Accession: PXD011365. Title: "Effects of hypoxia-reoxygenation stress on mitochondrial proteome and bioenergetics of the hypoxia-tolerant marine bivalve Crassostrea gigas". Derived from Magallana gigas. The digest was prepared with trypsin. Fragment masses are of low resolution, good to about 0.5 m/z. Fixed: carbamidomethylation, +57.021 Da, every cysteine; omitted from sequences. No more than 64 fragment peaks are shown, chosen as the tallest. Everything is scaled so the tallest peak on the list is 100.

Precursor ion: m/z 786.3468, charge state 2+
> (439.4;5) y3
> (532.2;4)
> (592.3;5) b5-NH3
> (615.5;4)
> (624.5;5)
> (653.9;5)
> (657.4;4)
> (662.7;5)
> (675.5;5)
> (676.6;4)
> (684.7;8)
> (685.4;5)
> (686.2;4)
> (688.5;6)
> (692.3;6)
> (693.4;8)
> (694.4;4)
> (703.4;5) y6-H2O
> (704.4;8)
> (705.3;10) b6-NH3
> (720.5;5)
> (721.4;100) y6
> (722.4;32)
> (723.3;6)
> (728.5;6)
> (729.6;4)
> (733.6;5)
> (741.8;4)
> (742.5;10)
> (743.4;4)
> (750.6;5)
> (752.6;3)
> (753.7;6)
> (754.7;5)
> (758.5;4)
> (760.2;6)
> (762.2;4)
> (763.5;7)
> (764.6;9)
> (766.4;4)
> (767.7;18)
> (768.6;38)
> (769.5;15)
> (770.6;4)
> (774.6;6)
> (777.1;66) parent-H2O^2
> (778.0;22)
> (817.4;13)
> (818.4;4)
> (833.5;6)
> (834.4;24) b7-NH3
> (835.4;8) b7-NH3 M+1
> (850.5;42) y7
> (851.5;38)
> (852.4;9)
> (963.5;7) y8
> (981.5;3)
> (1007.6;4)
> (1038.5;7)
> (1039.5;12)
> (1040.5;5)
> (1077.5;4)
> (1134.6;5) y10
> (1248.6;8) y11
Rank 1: YCNGNLEPGQTYR
Certainty: firm, 99%
Monoisotopic mass: 1570.6834 Da
Error: -2.8 ppm
Precursor neutral mass: 1570.679 Da